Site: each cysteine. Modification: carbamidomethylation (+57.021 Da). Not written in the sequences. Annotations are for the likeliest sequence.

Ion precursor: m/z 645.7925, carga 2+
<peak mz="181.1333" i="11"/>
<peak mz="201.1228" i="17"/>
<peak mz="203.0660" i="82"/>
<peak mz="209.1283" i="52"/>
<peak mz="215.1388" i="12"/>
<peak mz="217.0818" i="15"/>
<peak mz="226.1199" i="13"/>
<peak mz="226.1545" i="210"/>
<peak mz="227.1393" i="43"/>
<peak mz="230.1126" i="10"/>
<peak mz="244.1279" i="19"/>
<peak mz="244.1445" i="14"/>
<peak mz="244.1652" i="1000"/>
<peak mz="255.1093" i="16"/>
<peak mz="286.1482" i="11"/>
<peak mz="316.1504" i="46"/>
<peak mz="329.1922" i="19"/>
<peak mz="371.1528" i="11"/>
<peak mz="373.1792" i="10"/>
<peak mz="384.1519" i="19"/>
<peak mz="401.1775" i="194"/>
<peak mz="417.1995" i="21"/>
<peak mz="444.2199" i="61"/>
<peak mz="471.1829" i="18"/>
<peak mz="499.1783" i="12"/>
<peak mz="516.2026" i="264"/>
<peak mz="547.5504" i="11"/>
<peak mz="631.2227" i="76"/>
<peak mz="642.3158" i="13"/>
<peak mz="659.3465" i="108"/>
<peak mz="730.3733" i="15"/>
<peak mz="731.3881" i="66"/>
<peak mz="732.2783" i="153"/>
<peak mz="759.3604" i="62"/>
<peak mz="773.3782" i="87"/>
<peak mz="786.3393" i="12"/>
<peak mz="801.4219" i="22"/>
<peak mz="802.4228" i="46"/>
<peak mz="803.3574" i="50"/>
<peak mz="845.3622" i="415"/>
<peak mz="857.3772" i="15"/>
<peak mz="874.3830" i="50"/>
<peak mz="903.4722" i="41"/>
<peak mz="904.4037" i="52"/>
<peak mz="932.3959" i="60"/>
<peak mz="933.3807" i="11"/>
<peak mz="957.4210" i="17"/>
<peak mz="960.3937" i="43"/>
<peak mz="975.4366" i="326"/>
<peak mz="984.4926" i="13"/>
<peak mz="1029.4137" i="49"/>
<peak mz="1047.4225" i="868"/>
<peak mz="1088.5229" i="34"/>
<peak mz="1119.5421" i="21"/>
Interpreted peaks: b2 at 203.07; int. LT at 215.14; int. TD at 217.08; y2-H2O at 226.15; y2-NH3 at 227.14; y2 at 244.17; b3 at 316.15; int. DRE at 401.18; b4 at 417.20; int. DDRE at 516.20; y6 at 759.36; b7 at 803.36; y7 at 874.38; a8 at 904.40; b8 at 932.40; y8-H2O at 957.42; y8 at 975.44; b9-H2O at 1029.41; b9 at 1047.42; y9 at 1088.52
Putative IDs:
  SDLTDDREDPK, probability 98%
Precursor error: -2.4 ppm
Intensity explained: 70%
Bonds covered: 7 of 10
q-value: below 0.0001
Species: Leishmania mexicana
Measured neutral mass: 1289.570 Da
Residues the ladder does not order: S1-D2, D6-R7, P10-K11

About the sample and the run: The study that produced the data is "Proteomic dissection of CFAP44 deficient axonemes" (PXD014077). Taxonomy: Leishmania mexicana MHOM/GT/2001/U1103. The sample: strain: MHOM/GT/2001/U1103 Cas9 T7; material: flagellar skeletons (axonemes) of promastigotes; genotype: parental (Cas9 T7); extract: detergent- and salt-insoluble flagellar skeleton fraction. The digestion used trypsin. Spectra were acquired by HCD fragmentation; the instrument was Q Exactive.